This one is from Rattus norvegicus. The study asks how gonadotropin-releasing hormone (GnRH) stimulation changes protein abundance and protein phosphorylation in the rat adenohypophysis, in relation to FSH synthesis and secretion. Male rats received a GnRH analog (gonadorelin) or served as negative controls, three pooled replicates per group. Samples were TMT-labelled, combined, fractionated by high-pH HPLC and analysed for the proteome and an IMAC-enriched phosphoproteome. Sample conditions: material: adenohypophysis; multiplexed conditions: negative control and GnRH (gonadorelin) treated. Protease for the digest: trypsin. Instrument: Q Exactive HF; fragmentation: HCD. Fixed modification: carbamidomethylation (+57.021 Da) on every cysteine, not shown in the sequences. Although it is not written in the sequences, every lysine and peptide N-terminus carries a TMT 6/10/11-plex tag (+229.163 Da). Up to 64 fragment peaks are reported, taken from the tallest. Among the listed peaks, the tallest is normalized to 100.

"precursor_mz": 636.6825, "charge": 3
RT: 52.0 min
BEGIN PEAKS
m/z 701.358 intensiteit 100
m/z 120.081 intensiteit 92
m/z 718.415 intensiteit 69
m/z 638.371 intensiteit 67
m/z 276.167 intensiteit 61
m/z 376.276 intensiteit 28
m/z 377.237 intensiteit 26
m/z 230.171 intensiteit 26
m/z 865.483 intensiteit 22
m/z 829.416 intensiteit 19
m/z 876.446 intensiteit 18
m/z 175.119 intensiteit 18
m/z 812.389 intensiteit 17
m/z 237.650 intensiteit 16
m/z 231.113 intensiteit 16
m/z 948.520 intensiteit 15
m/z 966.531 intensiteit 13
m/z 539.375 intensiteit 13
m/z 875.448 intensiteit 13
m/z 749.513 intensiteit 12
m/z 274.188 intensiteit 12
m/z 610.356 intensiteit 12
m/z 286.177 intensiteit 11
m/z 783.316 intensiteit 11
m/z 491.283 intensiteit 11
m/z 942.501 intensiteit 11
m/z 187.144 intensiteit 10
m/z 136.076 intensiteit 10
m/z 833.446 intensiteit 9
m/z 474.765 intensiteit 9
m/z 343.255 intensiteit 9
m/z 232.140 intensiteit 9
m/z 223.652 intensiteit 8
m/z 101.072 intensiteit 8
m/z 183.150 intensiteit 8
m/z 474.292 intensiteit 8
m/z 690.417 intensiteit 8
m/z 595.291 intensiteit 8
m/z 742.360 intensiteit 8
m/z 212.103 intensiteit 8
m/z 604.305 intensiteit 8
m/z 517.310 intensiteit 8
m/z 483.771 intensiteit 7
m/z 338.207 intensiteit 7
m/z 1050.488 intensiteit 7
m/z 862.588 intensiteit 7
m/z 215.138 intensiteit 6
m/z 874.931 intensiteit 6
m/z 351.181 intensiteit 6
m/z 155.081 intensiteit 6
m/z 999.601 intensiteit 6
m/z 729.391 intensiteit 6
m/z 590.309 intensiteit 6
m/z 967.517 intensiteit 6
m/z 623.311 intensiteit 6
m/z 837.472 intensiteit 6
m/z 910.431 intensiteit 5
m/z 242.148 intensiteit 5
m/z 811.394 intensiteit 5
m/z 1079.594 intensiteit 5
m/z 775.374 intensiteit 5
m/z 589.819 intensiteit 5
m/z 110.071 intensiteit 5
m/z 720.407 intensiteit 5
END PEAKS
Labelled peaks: 101.072 imm. Q, 120.081 imm. F, 175.119 y1, 187.144 TL-CO internal, 212.103 PN internal, 215.138 TL internal, 230.171 tag ion, 242.148 LQ internal, 276.167 y2, 351.181 y6 2+, 377.237 b1, 474.292 b2, 604.305 y5, 690.417 a4, 701.358 y6, 718.415 b4, 812.389 y7-NH3, 829.416 y7, 865.483 b5, 942.501 y8, 948.520 b6-H2O, 966.531 b6
Top hit: FPPFFTLQPNVDTR
P(correct): 99%
Not ruled out: n/a
Modified residues: only the fixed ones; Mass error: +5.9 ppm; Matched intensity: 56%; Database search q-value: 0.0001; Precursor neutral mass: 1907.026 Da; Stretches of unproven order: P3-F4, N10-D12